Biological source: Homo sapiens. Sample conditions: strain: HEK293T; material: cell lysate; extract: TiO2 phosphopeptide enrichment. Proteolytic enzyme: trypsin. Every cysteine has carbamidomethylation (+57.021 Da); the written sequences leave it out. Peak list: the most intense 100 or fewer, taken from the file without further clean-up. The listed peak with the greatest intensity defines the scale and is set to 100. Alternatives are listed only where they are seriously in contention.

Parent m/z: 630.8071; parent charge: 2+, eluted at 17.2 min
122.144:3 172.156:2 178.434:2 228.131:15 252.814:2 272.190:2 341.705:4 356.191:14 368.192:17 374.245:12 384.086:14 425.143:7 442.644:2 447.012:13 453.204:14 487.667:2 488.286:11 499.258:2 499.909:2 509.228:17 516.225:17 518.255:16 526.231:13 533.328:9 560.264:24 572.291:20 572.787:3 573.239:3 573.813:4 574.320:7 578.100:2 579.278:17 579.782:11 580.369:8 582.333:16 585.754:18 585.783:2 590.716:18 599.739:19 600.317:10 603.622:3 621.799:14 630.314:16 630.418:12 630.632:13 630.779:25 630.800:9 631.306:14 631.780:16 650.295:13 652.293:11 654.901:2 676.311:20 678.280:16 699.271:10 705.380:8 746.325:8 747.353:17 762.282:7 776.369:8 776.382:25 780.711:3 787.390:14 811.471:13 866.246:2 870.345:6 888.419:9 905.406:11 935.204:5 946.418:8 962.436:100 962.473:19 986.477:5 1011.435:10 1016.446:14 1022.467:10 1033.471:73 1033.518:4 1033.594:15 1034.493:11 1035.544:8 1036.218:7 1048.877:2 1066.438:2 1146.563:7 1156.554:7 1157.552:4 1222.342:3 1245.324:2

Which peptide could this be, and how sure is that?
NLAGECQNINK
ID confidence: very strong, 99%

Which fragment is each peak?
374.245 (y3); 488.286 (y4); 776.369 (y6); 905.406 (y7); 453.204 (y7 2+); 962.436 (y8); 1033.471 (y9); 1146.563 (y10); 228.131 (b2); 356.191 (b4); 1016.446 (y9-NH3); 870.345 (b8-NH3); 621.799 (parent-H2O 2+); 630.800 (parent 2+); 516.225 (CQNI internal)